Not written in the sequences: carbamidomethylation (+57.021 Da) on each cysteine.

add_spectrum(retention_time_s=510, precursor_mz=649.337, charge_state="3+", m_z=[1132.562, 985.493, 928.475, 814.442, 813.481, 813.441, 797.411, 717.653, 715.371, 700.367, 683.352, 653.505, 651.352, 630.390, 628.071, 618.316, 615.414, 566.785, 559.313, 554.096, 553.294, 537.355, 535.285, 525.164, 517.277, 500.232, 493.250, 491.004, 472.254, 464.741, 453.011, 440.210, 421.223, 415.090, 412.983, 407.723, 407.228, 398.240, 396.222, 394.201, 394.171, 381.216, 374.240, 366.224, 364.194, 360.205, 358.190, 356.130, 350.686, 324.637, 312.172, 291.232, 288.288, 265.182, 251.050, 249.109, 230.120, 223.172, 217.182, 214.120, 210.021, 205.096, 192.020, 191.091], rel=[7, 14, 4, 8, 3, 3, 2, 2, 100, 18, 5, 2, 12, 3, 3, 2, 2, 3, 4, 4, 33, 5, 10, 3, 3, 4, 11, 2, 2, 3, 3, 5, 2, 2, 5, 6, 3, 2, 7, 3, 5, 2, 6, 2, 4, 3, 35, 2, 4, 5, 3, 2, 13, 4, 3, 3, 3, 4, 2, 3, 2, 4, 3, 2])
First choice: (+26.02)-EGINIFLDGFVPTDNLR
Posterior probability: 90%
Modifications: an acetaldehyde adduct on the N-terminus
Monoisotopic mass: 1944.9945 Da
Share of listed intensity explained: 61%
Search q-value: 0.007
Source protein: ABC transporter E family member 1, putative (PF3D7_1368200, Q8I6Z4)
Residues: 322-338
Precursor neutral mass: 1944.989 Da
Marked peaks:
mz,ion
205.096,internal-GF
358.190,y6^2
374.240,internal-IFL
398.240,internal-GINI
407.723,y7^2
440.210,b4
472.254,y8-H2O^2
517.277,y4
535.285,b5-H2O
553.294,b5
618.316,y5
700.367,b6
715.371,y6
797.411,y7-NH3
813.441,b7
814.442,y7
928.475,b8
985.493,b9
1132.562,b10

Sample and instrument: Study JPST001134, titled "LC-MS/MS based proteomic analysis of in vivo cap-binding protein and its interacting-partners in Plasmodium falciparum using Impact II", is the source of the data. Organism: Plasmodium falciparum 3D7. Experimental condition: strain: 3D7. Proteins were digested with trypsin. Mass spectrometer: impact II.